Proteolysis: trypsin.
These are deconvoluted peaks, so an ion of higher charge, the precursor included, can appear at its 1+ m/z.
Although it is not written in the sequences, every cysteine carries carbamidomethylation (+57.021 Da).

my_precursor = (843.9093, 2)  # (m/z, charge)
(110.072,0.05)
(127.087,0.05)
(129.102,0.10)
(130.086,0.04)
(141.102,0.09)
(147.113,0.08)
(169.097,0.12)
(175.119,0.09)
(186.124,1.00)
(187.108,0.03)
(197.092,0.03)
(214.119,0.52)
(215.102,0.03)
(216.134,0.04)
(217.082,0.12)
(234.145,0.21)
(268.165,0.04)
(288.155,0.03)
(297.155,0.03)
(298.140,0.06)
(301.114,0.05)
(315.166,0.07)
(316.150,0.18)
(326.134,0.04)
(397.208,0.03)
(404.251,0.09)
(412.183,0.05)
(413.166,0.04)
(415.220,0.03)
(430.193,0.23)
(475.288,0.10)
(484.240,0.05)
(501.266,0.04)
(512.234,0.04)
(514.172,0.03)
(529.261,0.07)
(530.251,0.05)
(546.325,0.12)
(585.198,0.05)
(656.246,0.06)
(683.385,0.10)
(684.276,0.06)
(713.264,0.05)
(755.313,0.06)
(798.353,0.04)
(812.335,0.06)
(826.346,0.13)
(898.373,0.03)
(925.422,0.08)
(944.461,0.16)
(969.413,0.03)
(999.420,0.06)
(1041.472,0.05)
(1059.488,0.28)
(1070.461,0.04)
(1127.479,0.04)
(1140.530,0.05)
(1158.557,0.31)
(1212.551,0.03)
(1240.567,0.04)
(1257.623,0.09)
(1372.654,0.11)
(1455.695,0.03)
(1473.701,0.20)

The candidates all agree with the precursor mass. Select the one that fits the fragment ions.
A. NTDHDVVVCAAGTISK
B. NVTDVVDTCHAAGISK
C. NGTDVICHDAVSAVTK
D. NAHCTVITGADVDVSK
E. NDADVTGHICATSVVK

The peptide is NVTDVVDTCHAAGISK (B). The counts of b and y ions that match are 2 for A, 17 for B, 1 for C, 3 for D and 2 for E.

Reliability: 0.99
Assigned peaks: H immonium at 110.072, y1-H2O at 129.102, y1-NH3 at 130.086, y1 at 147.113, a2 at 186.124, int. DV-CO at 187.108, b2-NH3 at 197.092, b2 at 214.119, int. DV at 215.102, y2-H2O at 216.134, int. TD at 217.082, y2 at 234.145, b3-H2O at 297.155, b3-NH3 at 298.140, b3 at 315.166, int. VTD at 316.150, y4 at 404.251, b4-H2O at 412.183, b4-NH3 at 413.166, int. VTDV at 415.220, b4 at 430.193, y5 at 475.288, a5 at 501.266, b5-NH3 at 512.234, int. DTCH at 514.172, b5 at 529.261, y10++ at 530.251, y6 at 546.325, y7 at 683.385, y9 at 944.461, y10-H2O at 1041.472, y10 at 1059.488, y11 at 1158.557, y12 at 1257.623, y13 at 1372.654, y14-H2O at 1455.695, y14 at 1473.701